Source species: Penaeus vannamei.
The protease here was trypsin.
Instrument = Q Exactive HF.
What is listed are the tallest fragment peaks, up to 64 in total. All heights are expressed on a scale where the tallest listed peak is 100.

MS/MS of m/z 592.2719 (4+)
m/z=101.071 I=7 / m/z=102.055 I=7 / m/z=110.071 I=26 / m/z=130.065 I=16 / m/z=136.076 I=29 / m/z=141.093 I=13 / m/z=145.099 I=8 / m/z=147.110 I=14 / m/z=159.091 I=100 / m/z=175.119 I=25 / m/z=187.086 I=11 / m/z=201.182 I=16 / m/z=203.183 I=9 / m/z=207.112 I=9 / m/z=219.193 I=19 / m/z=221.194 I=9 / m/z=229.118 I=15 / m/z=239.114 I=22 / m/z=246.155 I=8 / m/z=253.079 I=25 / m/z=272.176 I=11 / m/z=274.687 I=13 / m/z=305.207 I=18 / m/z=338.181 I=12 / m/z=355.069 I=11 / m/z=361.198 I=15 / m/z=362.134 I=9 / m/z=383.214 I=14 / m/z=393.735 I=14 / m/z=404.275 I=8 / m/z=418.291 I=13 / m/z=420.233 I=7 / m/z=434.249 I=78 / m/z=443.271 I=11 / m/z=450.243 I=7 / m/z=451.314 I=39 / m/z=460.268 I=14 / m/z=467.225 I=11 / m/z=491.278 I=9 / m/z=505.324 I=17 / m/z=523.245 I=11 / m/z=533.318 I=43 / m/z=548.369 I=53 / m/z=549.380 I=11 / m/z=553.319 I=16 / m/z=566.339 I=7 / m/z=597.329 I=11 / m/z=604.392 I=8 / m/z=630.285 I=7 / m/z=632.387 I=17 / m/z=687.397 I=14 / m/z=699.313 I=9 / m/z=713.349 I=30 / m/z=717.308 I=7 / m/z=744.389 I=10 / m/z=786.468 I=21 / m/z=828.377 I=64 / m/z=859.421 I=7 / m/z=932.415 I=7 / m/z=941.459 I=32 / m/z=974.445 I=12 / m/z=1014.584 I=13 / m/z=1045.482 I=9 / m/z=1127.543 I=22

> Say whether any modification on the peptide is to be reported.
No, there is none to report.

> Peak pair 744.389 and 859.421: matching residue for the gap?
For a gap of 115.032, the match is aspartate (D), with residue mass 115.027.

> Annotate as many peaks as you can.
175.119,y1
361.198,y2
460.268,y3
597.329,y4
744.389,y5
859.421,y6
974.445,y7
1045.482,y8
523.245,y8++
239.114,b2
338.181,b3
467.225,b4
630.285,b5
699.313,b6-H2O
101.071,imm. Q
102.055,imm. E
110.071,imm. H
136.076,imm. Y
159.091,imm. W

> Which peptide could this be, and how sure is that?
THVEYSANQGSFADDFHVWR
Confidence: firm, 99%
Competing matches: none

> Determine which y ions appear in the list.
y1, y2, y3, y4, y5, y6, y7 and y8.

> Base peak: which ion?
For m/z 159.091, the assignment is imm. W: the immonium ion of tryptophan.